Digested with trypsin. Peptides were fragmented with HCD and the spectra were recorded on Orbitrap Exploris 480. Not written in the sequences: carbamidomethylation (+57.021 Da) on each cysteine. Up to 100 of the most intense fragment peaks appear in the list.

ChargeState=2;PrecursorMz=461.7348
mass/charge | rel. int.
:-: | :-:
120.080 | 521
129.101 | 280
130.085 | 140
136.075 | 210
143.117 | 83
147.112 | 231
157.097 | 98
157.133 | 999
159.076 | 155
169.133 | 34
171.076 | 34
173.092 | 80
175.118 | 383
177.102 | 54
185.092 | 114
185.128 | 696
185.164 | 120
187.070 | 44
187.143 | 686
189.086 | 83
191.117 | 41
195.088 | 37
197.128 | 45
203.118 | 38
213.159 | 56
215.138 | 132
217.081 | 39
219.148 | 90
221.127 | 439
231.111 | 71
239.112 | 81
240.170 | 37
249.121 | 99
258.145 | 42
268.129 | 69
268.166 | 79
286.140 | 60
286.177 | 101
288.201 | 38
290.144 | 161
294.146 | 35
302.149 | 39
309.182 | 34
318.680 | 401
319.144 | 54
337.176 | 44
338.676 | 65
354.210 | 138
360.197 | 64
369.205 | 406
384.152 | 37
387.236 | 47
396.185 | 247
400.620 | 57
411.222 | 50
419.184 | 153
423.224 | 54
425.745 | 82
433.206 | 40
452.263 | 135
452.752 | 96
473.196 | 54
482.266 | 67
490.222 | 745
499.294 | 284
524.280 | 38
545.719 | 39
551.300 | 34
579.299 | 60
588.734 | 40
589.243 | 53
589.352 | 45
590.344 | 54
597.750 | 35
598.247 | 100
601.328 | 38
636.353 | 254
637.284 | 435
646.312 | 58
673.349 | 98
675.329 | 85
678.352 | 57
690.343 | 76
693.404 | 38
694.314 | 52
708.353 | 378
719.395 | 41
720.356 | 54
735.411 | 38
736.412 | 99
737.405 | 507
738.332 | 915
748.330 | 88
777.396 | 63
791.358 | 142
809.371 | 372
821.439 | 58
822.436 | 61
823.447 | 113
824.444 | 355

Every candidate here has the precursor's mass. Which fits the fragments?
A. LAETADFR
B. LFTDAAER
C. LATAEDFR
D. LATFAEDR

Answer: D
b and y ions matched in the spectrum: 4 for A, 2 for B, 6 for C and 9 for D.

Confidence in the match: 0.99
What each peak is: 120.08 [immonium F] | 157.13 [a2] | 175.12 [y1] | 185.13 [b2] | 268.17 [b3-H2O] | 286.18 [b3] | 290.14 [y2] | 319.14 [y5++] | 396.19 [y7-H2O++] | 419.18 [y3] | 473.20 [y4-NH3] | 490.22 [y4] | 637.28 [y5] | 738.33 [y6] | 791.36 [y7-H2O] | 809.37 [y7]